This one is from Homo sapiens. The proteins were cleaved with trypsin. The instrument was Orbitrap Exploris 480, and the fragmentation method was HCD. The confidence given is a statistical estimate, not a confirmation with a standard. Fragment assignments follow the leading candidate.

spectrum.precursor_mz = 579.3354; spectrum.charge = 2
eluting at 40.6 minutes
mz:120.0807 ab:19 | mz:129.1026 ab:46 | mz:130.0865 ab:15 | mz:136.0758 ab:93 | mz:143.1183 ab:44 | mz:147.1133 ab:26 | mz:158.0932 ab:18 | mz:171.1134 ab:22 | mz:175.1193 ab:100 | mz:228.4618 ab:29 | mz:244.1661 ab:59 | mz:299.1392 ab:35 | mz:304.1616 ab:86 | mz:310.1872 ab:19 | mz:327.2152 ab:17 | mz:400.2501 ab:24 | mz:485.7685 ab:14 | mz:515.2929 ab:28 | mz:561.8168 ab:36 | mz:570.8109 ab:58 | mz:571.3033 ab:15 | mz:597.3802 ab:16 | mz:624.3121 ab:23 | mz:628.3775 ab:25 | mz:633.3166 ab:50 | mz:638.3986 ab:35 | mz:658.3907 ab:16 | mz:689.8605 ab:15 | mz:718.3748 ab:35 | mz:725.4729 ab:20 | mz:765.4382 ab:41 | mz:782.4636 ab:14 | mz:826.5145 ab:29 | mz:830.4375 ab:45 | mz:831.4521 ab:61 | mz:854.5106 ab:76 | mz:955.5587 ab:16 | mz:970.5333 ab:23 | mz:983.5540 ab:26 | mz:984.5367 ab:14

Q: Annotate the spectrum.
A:
mz,ion
175.1193,y1
304.1616,y2
718.3748,y6
831.4521,y7
171.1134,b2
327.2152,b3
725.4729,b7
854.5106,b8
983.5540,b9
158.0932,y1-NH3
970.5333,y8-NH3
485.7685,y8-NH3^2
310.1872,b3-NH3
143.1183,a2
826.5145,a8
955.5587,a9

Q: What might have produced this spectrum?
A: GIRLTIAEER
Assignment confidence: confident, 99%

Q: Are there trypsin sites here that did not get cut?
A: 1 missed, following R3.

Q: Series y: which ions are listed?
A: y1, y2, y6 and y7.

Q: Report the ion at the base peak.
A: For m/z 175.1193, the assignment is y1: the last residue (R), charge 1+.

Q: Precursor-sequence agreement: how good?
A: Theory gives m/z 579.3355; the error is then -0.1 ppm.